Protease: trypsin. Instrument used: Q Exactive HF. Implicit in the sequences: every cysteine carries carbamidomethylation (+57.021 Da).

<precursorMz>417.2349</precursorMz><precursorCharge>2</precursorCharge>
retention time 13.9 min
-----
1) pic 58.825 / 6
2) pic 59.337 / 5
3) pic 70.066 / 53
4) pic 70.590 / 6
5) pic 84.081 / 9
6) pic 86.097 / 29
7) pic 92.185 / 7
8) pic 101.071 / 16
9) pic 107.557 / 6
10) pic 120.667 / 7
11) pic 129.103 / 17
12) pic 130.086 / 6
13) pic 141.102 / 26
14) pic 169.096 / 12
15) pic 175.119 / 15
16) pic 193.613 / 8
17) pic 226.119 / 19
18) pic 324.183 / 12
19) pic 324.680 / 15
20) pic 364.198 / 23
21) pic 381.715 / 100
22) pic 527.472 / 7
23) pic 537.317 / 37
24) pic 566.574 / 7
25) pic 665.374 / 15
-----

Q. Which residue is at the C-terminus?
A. R = arginine.

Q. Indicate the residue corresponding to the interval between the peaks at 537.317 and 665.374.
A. The separation is 128.057, consistent with glutamine (Q) at residue mass 128.059.

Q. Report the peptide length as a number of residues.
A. The peptide has 7 residues.

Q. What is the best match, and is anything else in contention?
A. APQFSKR (prob. 98%)

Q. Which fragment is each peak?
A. 70.066 immonium P; 84.081 immonium K-NH3; 101.071 immonium Q; 141.102 a2; 169.096 b2; 175.119 y1; 226.119 int. PQ; 324.183 y5-H2O^2; 324.680 y5-NH3^2; 381.715 y6^2; 537.317 y4; 665.374 y5

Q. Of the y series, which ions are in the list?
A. y1, y4, y5 and y6.

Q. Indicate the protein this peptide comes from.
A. Small ribosomal subunit protein uS9 (rpsI, A0ABM5M3Q0), residues 124 to 130.

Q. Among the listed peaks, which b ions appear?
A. b2.